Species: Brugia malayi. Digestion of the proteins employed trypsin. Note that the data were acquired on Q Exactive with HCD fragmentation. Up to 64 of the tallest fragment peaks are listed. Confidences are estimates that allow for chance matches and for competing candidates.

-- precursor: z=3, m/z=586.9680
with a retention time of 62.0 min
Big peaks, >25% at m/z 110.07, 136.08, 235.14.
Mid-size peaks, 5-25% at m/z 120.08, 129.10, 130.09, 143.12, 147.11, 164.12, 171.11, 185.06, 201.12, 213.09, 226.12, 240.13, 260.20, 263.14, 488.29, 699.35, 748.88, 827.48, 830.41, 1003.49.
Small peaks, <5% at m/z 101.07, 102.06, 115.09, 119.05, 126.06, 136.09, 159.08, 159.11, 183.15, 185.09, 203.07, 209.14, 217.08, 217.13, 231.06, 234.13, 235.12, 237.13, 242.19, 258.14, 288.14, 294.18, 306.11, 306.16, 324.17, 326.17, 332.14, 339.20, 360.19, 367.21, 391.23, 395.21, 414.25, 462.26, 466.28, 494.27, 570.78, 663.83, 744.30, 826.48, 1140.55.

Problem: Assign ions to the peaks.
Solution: 147.11 (y_1) | 260.20 (y_2) | 462.26 (y_4) | 1003.49 (y_9) | 1140.55 (y_10) | 570.78 (y_10 2+) | 663.83 (y_12 2+) | 699.35 (y_13 2+) | 748.88 (y_14 2+) | 830.41 (y_15 2+) | 263.14 (b_2) | 129.10 (y_1-H2O) | 130.09 (y_1-NH3) | 242.19 (y_2-H2O) | 235.14 (a_2) | 143.12 (int VA-CO) | 159.08 (int AS) | 171.11 (int VA) | 185.06 (int SD-H2O) | 185.09 (int PD-CO) | 201.12 (int LS) | 203.07 (int SD) | 209.14 (int VH-CO) | 213.09 (int PD) | 217.08 (int SE) | 235.12 (int HP) | 237.13 (int VH) | 240.13 (int VAS-H2O) | 258.14 (int VAS) | 306.16 (int SVH-H2O) | 324.17 (int SVH) | 326.17 (int PDL) | 395.21 (int ASVH) | 102.06 (immonium E) | 110.07 (immonium H) | 136.08 (immonium Y)

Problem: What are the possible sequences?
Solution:
  VYVASVHPDLSESDLK (almost certain, 99%)

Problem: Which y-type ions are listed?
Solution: y1, y2, y4, y9, y10, y12, y13, y14 and y15.

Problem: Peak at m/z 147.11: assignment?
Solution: Identity of m/z 147.11: y_1 - the last residue (K), charge 1+.